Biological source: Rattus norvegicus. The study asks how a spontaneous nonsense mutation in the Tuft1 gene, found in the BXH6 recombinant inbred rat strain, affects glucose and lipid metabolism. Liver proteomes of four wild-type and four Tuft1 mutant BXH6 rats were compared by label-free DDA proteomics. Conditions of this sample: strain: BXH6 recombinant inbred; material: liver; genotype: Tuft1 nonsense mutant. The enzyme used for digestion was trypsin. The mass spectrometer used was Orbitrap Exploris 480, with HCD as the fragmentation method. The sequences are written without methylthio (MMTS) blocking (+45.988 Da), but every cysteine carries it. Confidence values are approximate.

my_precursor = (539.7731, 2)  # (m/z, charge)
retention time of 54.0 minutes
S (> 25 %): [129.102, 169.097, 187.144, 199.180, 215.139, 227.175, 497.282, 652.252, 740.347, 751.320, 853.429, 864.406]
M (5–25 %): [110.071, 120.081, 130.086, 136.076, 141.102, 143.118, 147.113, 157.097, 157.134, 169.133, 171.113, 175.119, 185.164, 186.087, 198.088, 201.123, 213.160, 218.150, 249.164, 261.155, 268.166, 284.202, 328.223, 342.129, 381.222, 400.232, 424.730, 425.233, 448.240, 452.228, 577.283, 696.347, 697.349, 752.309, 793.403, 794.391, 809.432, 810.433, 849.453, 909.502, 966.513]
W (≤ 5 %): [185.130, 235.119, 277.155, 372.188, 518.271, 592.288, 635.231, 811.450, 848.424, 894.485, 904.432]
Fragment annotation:
mz,ion
129.102,y1-H2O
130.086,y1-NH3
147.113,y1
187.144,a2
215.139,b2
261.155,y2
328.223,b3
372.188,y3-NH3
635.231,y5-NH3
652.252,y5
751.320,y6
864.406,y7
Best match: TLLVNCQNK
Probability: 0.99
Elemental formula: C44H79N13O14S2
Monoisotopic mass: 1077.5311 Da
Error: +0.5 ppm
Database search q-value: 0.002
Taxon: Rattus norvegicus
Precursor neutral mass: 1077.532 Da
Order not fixed by the main ion series: T1-L2, N5-Q7
Apparently also in the isolation window: LLIYETEAK, 2+, precursor 540.30. Ions: y2 218.150, b2 227.175, y4 448.240, y5 577.283, y6 740.347, y7 853.429, y8 966.513